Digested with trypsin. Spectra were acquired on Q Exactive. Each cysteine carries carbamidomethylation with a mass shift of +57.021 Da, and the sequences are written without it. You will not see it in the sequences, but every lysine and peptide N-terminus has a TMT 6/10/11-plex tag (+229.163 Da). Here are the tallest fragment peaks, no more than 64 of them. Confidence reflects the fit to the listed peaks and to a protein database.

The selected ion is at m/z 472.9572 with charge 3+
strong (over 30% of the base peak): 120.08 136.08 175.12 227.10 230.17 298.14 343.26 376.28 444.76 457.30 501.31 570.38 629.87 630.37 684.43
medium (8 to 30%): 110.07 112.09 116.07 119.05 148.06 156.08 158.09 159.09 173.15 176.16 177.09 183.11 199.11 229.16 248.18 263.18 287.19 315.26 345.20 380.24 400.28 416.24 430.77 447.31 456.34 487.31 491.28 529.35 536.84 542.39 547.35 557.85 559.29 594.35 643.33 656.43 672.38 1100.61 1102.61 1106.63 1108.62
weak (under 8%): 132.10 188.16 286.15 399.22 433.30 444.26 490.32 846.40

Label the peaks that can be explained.
175.12 → y1 +R
529.35 → y4 +ILQ
536.84 → y7(2+) +KGE
345.20 → b1 +D
380.24 → b3(2+) +KG
444.76 → b4(2+) +E
501.31 → b5(2+) +I
557.85 → b6(2+) +L
158.09 → y1-NH3
286.15 → y2-NH3
112.09 → R-NH3 immonium
230.17 → cleaved tag

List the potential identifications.
DKGEILQR, very high, 99%

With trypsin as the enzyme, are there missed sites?
1, namely after K2.

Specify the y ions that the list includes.
y1, y4 and y7.

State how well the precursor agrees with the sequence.
Expected m/z 472.9573; deviation -0.3 ppm.